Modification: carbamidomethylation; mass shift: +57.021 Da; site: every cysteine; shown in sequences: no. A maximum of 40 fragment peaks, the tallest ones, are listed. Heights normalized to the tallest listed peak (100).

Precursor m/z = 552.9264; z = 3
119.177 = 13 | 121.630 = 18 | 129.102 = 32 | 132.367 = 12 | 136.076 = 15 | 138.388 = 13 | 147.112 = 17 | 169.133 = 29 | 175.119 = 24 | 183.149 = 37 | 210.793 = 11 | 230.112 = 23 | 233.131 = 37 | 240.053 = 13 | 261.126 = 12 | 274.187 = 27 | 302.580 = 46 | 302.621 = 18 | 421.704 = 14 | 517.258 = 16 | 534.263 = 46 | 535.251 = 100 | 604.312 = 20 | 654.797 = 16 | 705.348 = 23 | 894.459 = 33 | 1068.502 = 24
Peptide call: M[Oxidation]LAQEPEHTSGGEVR (confidence 99%)
Modified residues: oxidation on M1
Monoisotopic mass: 1655.7573 Da
From protein: Cupin type-1 domain-containing protein (ASPBRDRAFT_132814, A0A1L9U9W3)
Residues: 297-311
Residues the ladder does not order: M1-L2, A3-E5, P6-E7, S10-E13
What each peak is:
175.12 y1
274.19 y2
604.31 y6
705.35 y7
421.70 y8++
1068.50 y10
261.13 b2
654.80 y12-NH3++
233.13 a2

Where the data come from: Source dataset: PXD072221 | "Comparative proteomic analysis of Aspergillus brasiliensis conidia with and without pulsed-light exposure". The sample analysed here came from Aspergillus brasiliensis CBS 101740. Recorded for this sample: strain: CBS 101740; material: conidia; treatment: untreated control; dose: 0 J/cm2. Digestion: trypsin. Note that the instrument was Q Exactive HF.